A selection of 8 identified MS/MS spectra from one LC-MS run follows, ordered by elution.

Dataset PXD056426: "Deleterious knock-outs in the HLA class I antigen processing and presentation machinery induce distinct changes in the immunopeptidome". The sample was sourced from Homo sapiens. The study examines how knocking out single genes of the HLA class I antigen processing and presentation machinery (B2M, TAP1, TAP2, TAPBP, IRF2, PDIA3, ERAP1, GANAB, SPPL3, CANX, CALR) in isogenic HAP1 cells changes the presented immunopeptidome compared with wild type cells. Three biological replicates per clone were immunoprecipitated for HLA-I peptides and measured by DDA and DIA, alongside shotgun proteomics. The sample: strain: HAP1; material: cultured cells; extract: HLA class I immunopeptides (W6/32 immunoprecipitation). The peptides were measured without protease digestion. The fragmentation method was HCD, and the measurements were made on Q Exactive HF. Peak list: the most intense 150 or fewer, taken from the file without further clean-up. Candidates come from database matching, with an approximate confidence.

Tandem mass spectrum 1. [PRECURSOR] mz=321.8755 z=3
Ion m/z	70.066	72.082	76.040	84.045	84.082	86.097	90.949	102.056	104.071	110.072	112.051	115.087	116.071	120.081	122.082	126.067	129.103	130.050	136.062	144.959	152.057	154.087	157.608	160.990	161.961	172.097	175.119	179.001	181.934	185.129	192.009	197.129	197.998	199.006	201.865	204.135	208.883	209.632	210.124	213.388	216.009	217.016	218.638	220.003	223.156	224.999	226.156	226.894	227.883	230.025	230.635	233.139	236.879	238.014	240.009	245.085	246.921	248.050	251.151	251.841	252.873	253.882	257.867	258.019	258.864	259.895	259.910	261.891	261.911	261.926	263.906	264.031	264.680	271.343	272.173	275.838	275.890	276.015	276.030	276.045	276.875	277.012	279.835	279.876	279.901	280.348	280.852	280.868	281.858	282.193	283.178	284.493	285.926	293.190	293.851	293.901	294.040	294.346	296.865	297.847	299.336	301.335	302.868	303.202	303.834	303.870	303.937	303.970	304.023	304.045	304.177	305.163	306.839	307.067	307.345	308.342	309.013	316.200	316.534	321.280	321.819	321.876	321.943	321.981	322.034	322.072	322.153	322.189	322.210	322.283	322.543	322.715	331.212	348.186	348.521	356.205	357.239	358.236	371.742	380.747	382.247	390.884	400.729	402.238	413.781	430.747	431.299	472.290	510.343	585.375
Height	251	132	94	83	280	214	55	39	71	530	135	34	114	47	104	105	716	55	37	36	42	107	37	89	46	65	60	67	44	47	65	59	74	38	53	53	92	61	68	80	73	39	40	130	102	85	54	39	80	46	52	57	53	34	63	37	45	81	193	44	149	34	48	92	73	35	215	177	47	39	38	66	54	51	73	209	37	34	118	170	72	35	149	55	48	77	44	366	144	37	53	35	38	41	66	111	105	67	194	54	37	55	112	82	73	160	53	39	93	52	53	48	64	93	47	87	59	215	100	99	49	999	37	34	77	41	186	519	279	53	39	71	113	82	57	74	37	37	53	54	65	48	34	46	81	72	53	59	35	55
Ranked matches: {"HLKGPKVKG": "99%"}
Precursor error: +2.2 ppm
From protein: Neuroblast differentiation-associated protein AHNAK (AHNAK, Q09666)
Peak identities: y1 at 76.040, y2 at 204.135, y4 at 431.299, y5++ at 264.680, y6 at 585.375, y6++ at 293.190, y7++ at 357.239, y8++ at 413.781, b2 at 251.151, b4++ at 218.638, b6++ at 331.212, b7++ at 380.747, b2-H2O at 233.139, b4-H2O++ at 209.632, b4-NH3++ at 210.124, b7-H2O++ at 371.742, a2 at 223.156, precursor-NH3+++ at 316.200, precursor+++ at 321.876, internal KGP at 283.178, internal GPKV at 382.247, P immonium at 70.066, V immonium at 72.082, K-NH3 immonium at 84.082, L/I immonium at 86.097, H immonium at 110.072, precursor-NH3+++ M+1 at 316.534

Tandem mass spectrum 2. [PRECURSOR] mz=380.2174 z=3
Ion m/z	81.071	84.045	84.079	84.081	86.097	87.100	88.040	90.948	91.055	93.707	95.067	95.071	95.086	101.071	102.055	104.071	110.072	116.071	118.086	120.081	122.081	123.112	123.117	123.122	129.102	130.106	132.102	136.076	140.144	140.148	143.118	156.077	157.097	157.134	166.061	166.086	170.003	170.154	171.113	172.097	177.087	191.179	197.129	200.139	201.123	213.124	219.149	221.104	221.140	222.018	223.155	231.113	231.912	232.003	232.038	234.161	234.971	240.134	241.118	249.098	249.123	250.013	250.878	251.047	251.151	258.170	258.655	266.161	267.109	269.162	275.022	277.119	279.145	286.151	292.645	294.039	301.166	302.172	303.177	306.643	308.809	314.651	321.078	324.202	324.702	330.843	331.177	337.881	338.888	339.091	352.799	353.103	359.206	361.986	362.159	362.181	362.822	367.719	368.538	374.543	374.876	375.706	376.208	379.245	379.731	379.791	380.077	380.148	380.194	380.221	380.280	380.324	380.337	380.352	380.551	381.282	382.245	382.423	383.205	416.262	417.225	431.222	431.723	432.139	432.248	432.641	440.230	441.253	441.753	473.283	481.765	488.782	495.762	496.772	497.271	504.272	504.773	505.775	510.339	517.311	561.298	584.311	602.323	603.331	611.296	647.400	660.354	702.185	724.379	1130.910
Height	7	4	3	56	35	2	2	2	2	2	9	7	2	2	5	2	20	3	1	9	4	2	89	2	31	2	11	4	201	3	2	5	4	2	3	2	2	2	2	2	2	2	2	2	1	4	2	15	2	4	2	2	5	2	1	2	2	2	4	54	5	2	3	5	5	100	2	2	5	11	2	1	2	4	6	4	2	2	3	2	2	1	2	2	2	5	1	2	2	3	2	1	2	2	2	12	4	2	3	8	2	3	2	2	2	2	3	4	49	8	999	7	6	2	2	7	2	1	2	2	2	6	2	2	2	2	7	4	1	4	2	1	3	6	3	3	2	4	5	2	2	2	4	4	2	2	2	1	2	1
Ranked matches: {"KEFSHKIHL": "90%"}
Precursor error: +0.8 ppm
From protein: Pyridine nucleotide-disulfide oxidoreductase domain-containing protein 1 (PYROXD1, Q8WU10)
Peak identities: y1 at 132.102, y2 at 269.162, y3 at 382.245, y4 at 510.339, y5 at 647.400, y5++ at 324.202, y6++ at 367.719, y7++ at 441.253, y8++ at 505.775, b8++ at 504.272, y2-H2O at 251.151, y6-NH3++ at 359.206, y7-H2O++ at 432.248, y8-H2O++ at 496.772, b2-H2O at 240.134, b2-NH3 at 241.118, b5-H2O at 611.296, b5-NH3++ at 306.643, b8-NH3++ at 495.762, precursor-NH3+++ at 374.543, E-H2O immonium at 84.045, K-NH3 immonium at 84.081, L/I immonium at 86.097, E immonium at 102.055, H immonium at 110.072, F immonium at 120.081, L/I immonium M+1 at 87.100, y5++ M+1 at 324.702, precursor-NH3+++ M+1 at 374.876, y7++ M+1 at 441.753, y8-H2O++ M+1 at 497.271, b8++ M+1 at 504.773

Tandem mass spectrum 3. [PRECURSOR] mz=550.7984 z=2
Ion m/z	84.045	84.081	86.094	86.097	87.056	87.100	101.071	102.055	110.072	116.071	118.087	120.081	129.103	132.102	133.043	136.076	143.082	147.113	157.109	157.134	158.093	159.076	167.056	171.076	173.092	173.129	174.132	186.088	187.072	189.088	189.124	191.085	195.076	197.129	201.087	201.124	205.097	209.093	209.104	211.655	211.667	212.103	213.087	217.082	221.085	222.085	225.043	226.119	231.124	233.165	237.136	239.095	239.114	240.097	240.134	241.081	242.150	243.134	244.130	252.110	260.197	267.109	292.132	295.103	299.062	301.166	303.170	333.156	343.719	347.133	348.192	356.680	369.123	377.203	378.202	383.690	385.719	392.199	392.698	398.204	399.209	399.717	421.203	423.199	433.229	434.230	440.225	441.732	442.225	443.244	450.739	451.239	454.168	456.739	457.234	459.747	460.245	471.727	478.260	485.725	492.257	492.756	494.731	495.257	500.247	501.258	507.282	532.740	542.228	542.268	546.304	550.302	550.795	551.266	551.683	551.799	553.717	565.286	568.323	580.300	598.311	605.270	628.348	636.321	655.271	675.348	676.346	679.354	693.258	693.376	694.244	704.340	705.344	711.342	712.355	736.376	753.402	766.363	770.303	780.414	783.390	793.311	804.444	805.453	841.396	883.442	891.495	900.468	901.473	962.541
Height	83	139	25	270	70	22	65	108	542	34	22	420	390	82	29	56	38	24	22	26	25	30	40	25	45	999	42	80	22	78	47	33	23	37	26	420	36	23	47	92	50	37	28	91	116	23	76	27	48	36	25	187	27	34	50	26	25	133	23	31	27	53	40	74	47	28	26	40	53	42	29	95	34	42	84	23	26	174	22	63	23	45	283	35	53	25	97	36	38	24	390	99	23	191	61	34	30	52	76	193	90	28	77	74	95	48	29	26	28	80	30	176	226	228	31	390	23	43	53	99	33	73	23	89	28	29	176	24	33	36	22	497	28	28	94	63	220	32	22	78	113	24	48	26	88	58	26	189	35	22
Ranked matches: {"SLFGQKHNAV": "99%"}
Precursor error: +4.4 ppm
From protein: Aminoacyl tRNA synthase complex-interacting multifunctional protein 2 (AIMP2, Q13155)
Peak identities: y1 at 118.087, y2 at 189.124, y3 at 303.170, y4 at 440.225, y5 at 568.323, y7 at 753.402, y7++ at 377.203, y8 at 900.468, y8++ at 450.739, y9++ at 507.282, b2 at 201.124, b3 at 348.192, b7++ at 399.717, b8++ at 456.739, b9++ at 492.257, y4-NH3 at 423.199, y6-NH3 at 679.354, y7-NH3 at 736.376, y8-NH3 at 883.442, y8-NH3++ at 442.225, b7-H2O at 780.414, a2 at 173.129, precursor++ at 550.795, internal GQ-CO at 158.093, internal GQ at 186.088, internal FG at 205.097, internal HN at 252.110, internal FGQ at 333.156, internal GQKH at 451.239, Q-NH3 immonium at 84.045, K-NH3 immonium at 84.081, L/I immonium at 86.097, N immonium at 87.056, Q immonium at 101.071, H immonium at 110.072, F immonium at 120.081, L/I immonium M+1 at 87.100, a2 M+1 at 174.132, b9++ M+1 at 492.756, y8 M+1 at 901.473

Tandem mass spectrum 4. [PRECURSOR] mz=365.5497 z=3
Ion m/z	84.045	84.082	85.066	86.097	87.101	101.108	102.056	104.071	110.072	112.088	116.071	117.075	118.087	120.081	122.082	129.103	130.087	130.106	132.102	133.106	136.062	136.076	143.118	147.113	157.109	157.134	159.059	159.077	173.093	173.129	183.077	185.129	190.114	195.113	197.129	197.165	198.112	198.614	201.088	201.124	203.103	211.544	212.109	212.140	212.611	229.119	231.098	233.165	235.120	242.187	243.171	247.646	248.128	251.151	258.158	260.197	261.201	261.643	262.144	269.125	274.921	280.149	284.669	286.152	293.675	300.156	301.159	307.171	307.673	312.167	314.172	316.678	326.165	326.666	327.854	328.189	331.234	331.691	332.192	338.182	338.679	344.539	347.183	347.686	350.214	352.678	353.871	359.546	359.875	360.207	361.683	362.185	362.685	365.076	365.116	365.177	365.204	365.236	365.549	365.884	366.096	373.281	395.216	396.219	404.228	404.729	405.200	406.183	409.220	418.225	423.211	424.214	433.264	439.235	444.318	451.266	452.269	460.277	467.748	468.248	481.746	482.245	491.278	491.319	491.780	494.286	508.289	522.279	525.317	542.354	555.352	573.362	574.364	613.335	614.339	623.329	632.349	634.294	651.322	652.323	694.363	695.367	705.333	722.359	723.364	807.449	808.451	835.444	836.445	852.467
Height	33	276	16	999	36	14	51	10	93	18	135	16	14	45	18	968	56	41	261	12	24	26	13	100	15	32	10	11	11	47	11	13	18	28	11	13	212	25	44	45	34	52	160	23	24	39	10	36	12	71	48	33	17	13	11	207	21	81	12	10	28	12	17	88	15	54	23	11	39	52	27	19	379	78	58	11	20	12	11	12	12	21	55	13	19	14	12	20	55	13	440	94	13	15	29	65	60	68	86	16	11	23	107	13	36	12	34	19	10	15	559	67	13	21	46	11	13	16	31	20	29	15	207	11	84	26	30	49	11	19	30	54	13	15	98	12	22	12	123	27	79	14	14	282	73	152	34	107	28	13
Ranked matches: {"REHVEAIKI": "99%"}
Precursor error: +2.6 ppm
From protein: Outer kinetochore KNL1 complex subunit ZWINT (ZWINT, O95229)
Peak identities: y1 at 132.102, y2 at 260.197, y3 at 373.281, y4 at 444.318, y5 at 573.362, b2 at 286.152, b3 at 423.211, b3++ at 212.109, b4 at 522.279, b4++ at 261.643, b5 at 651.322, b5++ at 326.165, b6 at 722.359, b6++ at 361.683, b7 at 835.444, b7++ at 418.225, y2-H2O at 242.187, y2-NH3 at 243.171, y5-H2O at 555.352, b2-NH3 at 269.125, b3-H2O at 405.200, b3-NH3 at 406.183, b3-H2O++ at 203.103, b5-NH3 at 634.294, b6-NH3 at 705.333, b6-H2O++ at 352.678, b7-H2O++ at 409.220, a2 at 258.158, a3 at 395.216, a4 at 494.286, a5 at 623.329, a6 at 694.363, a7 at 807.449, precursor-H2O+++ at 359.546, precursor-NH3+++ at 359.875, precursor+++ at 365.549, internal AI-CO at 157.134, internal EA-CO at 173.093, internal EA-H2O at 183.077, internal AI at 185.129, internal EA at 201.088, internal VE-CO at 201.124, internal VE at 229.119, internal VEA at 300.156, internal EAI at 314.172, E-H2O immonium at 84.045, K-NH3 immonium at 84.082, L/I immonium at 86.097, K immonium at 101.108, E immonium at 102.056, H immonium at 110.072, R-NH3 immonium at 112.088, L/I immonium M+1 at 87.101, y1 M+1 at 133.106, b3++ M+1 at 212.611, y2 M+1 at 261.201, b4++ M+1 at 262.144, internal VEA M+1 at 301.159, b5++ M+1 at 326.666, precursor-NH3+++ M+1 at 360.207, b6++ M+1 at 362.185, b6++ M+2 at 362.685, precursor+++ M+1 at 365.884, a3 M+1 at 396.219, b3 M+1 at 424.214, y5 M+1 at 574.364, b5 M+1 at 652.323, a6 M+1 at 695.367, b6 M+1 at 723.364, a7 M+1 at 808.451, b7 M+1 at 836.445

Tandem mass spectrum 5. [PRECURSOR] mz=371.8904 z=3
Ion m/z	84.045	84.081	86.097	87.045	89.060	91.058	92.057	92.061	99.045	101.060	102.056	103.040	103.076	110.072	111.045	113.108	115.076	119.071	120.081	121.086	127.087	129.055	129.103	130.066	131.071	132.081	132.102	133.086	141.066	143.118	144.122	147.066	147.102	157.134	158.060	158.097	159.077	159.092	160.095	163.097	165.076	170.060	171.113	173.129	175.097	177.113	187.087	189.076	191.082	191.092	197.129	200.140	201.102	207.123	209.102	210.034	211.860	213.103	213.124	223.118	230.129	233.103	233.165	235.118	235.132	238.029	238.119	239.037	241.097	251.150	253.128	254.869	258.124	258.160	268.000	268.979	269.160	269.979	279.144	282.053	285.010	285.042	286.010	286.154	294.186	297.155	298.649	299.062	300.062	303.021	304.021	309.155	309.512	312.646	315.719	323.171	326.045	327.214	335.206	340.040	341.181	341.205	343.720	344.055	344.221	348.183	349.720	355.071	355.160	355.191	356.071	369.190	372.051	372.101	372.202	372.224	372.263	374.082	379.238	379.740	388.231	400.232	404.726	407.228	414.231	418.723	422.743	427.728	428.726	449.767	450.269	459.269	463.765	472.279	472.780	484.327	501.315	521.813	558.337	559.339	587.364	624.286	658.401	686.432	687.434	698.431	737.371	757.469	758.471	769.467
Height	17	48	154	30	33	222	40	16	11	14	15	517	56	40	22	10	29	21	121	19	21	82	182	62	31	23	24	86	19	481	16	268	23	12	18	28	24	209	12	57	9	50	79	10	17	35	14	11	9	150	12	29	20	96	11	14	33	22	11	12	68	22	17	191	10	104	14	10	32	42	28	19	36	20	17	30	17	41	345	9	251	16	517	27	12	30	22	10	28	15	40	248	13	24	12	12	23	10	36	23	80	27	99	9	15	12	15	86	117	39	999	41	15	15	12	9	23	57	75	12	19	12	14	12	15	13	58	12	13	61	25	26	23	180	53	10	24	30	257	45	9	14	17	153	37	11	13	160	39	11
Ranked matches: {"AVWAKGIRNV": "99%"}
Precursor error: +3.5 ppm
From protein: Large ribosomal subunit protein eL31 (RPL31, P62899)
Peak identities: y3 at 388.231, y4 at 501.315, y5 at 558.337, y6 at 686.432, y6++ at 343.720, y7 at 757.469, y7++ at 379.238, y8++ at 472.279, y9++ at 521.813, b2 at 171.113, y6-NH3++ at 335.206, y8-NH3++ at 463.765, a2 at 143.118, internal GIR at 327.214, K-NH3 immonium at 84.081, L/I immonium at 86.097, W immonium at 159.092, a2 M+1 at 144.122, W immonium M+1 at 160.095, y6++ M+1 at 344.221, y7++ M+1 at 379.740, y8++ M+1 at 472.780, y5 M+1 at 559.339, y6 M+1 at 687.434, y7 M+1 at 758.471

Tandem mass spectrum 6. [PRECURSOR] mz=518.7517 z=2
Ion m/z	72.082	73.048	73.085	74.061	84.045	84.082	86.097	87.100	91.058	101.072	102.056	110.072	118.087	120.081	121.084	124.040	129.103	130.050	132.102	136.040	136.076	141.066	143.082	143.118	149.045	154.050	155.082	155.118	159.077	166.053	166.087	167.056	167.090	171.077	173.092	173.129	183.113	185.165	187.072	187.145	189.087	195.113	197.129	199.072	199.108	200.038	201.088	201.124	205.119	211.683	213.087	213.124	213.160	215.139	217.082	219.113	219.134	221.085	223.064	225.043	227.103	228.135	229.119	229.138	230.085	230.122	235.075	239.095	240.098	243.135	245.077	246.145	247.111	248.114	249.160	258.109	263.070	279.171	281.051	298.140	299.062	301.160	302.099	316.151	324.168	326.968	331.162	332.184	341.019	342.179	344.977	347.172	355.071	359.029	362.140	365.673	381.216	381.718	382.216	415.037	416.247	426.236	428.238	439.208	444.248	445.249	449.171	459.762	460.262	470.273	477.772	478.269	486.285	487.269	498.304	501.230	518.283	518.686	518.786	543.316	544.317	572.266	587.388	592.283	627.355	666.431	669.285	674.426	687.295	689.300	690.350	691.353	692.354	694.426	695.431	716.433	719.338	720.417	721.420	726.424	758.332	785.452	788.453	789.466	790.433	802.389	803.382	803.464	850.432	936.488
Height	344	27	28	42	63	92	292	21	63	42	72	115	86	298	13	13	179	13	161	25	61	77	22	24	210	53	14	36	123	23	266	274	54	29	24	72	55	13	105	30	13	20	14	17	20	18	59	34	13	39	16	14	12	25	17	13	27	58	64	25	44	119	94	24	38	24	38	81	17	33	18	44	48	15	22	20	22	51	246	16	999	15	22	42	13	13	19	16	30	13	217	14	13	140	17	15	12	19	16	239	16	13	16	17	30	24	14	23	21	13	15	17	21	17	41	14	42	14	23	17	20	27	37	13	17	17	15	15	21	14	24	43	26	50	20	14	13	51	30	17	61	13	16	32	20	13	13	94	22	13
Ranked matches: {"GEDEKQAFL": "99%"}
Precursor error: +1.5 ppm
From protein: Neural cell adhesion molecule 2 (NCAM2, O15394)
Peak identities: y1 at 132.102, y2 at 279.171, y4 at 478.269, y7 at 850.432, b2 at 187.072, b3 at 302.099, b6 at 687.295, b7 at 758.332, b6-H2O at 669.285, a2 at 159.077, E-H2O immonium at 84.045, K-NH3 immonium at 84.082, L/I immonium at 86.097, Q immonium at 101.072, E immonium at 102.056, F immonium at 120.081, L/I immonium M+1 at 87.100, F immonium M+1 at 121.084
Probable co-eluting peptide: VM[Oxidation]DSKIVQV/2 at m/z 517.78, with y1 at 118.087, y2 at 246.145, b2 at 247.111, b3 at 362.140, b4 at 449.171, b6 at 690.350, y7 at 788.453

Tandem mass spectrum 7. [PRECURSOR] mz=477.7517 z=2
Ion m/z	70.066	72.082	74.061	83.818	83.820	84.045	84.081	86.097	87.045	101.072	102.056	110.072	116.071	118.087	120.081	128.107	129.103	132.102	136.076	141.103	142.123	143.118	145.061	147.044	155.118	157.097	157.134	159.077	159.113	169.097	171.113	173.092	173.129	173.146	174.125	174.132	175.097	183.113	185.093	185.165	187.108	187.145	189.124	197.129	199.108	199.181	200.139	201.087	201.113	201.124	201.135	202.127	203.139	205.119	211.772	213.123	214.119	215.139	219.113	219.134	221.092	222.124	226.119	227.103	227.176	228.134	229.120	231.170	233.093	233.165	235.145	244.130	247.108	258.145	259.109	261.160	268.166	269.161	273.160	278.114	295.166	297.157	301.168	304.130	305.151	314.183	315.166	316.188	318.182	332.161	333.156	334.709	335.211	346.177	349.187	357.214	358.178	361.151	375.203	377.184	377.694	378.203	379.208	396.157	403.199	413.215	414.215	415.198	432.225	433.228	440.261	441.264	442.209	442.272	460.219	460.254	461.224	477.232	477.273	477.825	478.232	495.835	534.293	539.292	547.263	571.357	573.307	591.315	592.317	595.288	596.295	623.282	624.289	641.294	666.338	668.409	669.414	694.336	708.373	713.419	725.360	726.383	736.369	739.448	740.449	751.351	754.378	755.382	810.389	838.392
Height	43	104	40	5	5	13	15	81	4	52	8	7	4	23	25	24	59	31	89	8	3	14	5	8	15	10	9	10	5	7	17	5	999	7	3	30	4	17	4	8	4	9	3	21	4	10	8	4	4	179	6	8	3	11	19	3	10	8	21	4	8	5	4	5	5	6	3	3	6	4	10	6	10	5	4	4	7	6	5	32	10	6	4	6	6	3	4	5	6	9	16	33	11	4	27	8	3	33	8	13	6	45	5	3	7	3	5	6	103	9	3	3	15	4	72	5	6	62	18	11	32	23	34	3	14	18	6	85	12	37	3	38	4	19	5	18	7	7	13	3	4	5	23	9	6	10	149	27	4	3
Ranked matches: {"SLCVGLYSL": "90%"}
From protein: Sulfhydryl oxidase 1 (QSOX1, O00391)
Peak identities: y1 at 132.102, y2 at 219.134, y7 at 754.378, b2 at 201.124, b3 at 304.130, b4 at 403.199, b5 at 460.219, b6 at 573.307, b7 at 736.369, y4-H2O at 477.273, y5-H2O at 534.293, b2-H2O at 183.113, b5-H2O at 442.209, a2 at 173.129, a4 at 375.203, a5 at 432.225, a7 at 708.373, internal VG-CO at 129.103, internal GL-CO at 143.118, internal VG at 157.097, internal GL at 171.113, V immonium at 72.082, L/I immonium at 86.097, Y immonium at 136.076, a2 M+1 at 174.132, b2 M+1 at 202.127, a5 M+1 at 433.228, b5 M+1 at 461.224, y7 M+1 at 755.382

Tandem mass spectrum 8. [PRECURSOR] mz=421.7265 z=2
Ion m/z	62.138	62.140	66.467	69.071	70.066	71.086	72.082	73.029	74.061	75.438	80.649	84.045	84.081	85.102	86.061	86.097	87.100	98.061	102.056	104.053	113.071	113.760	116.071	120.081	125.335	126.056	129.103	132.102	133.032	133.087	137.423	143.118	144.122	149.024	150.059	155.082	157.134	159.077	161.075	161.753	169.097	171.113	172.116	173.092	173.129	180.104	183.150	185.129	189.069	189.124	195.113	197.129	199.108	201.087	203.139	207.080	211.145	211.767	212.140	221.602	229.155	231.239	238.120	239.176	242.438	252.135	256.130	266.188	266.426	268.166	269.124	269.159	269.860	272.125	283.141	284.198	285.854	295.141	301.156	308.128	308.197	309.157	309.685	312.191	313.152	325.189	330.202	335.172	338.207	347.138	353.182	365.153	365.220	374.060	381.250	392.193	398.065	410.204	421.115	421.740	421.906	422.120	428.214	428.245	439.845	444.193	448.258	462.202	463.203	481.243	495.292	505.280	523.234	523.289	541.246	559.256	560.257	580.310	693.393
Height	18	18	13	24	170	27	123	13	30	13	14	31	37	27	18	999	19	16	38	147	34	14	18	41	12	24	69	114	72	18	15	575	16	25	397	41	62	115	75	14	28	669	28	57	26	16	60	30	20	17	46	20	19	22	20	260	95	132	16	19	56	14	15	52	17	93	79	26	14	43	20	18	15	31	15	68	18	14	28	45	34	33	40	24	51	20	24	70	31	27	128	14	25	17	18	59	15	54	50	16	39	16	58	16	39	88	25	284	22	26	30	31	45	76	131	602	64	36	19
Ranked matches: {"AVIPPGTGM": "99%"}
Precursor error: +2.0 ppm
From protein: Iron-responsive element-binding protein 2 (IREB2, P48200)
Peak identities: y1 at 150.059, y2 at 207.080, y3 at 308.128, y4 at 365.153, y5 at 462.202, y6 at 559.256, b2 at 171.113, b3 at 284.198, b4 at 381.250, b8 at 693.393, y2-H2O at 189.069, y4-H2O at 347.138, y5-H2O at 444.193, y6-H2O at 541.246, b3-H2O at 266.188, a2 at 143.118, internal PG at 155.082, internal GT at 159.077, internal IP-CO at 183.150, internal PP at 195.113, internal IP at 211.145, internal PGT-H2O at 238.120, internal PPG at 252.135, internal PGT at 256.130, internal IPP at 308.197, internal PGTG at 313.152, internal PPGT at 353.182, internal IPPG at 365.220, internal PPGTG at 410.204, P immonium at 70.066, V immonium at 72.082, T immonium at 74.061, L/I immonium at 86.097, M immonium at 104.053, L/I immonium M+1 at 87.100, a2 M+1 at 144.122, b2 M+1 at 172.116, y5 M+1 at 463.203, y6 M+1 at 560.257